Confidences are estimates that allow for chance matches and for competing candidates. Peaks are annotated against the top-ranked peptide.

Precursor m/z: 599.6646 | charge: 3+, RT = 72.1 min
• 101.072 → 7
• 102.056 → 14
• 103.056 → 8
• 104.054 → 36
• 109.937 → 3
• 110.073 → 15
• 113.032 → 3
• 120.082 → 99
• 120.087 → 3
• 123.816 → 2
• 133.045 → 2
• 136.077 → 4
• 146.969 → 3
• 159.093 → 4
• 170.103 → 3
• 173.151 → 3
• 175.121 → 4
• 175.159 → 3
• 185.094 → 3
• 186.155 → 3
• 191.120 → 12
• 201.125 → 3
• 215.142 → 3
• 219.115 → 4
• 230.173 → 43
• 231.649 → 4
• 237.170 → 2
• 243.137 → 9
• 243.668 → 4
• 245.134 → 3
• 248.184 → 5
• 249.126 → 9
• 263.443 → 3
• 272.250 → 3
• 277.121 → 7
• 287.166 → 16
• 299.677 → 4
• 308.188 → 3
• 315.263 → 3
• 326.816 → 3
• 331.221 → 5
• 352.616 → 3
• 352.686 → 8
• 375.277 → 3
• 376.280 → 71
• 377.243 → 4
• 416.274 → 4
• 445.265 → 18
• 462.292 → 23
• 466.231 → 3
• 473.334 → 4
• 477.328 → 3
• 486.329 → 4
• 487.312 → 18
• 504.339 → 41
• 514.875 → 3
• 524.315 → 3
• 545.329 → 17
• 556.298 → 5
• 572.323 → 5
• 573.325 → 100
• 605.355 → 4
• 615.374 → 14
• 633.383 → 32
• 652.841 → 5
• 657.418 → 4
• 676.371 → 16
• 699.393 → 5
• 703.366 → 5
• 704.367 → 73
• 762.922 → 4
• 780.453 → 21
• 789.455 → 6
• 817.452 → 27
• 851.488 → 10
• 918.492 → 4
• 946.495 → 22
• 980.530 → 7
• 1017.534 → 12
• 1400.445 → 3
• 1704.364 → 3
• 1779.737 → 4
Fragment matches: 376.280 is y1+; 504.339 is y2+; 633.383 is y3+; 780.453 is y4+; 851.488 is y5+; 980.530 is y6+; 331.221 is b1+; 445.265 is b2+; 573.325 is b3+; 704.367 is b4+; 817.452 is b5+; 946.495 is b6+; 1017.534 is b7+; 486.329 is y2-H2O+; 487.312 is y2-NH3+; 615.374 is y3-H2O+; 308.188 is y3-H2O++; 556.298 is b3-NH3+; 545.329 is a3+; 676.371 is a4+; 789.455 is a5+; 191.120 is int. AF-CO; 215.142 is int. LE-CO; 219.115 is int. AF; 243.137 is int. LE; 245.134 is int. ML; 249.126 is int. FE-CO; 277.121 is int. FE; 101.072 is imm. Q; 102.056 is imm. E; 104.054 is imm. M; 120.082 is imm. F; 230.173 is tag ion
Peptide call: (tmt)-TNQMLEAFEQK(tmt), very strong, 99%
Modifications: a TMT 6/10/11-plex tag on the N-terminus and a TMT 6/10/11-plex tag on K11; Mass error: +9.8 ppm; Share of listed intensity explained: 77%; Cleavages seen: 10 of 10; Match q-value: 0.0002; Neutral mass: 1795.972 Da; Order not fixed by the main ion series: none

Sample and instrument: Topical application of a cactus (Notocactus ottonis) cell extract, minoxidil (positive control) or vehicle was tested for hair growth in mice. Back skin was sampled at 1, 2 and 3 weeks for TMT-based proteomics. The sample: organism: Mus musculus; material: skin; treatment: vehicle (propylene glycol, ethanol, water); time: 1 week; fraction: 4. Proteins were subjected to digestion with trypsin. Mass spectrometer: Q Exactive. Fragmentation method: HCD.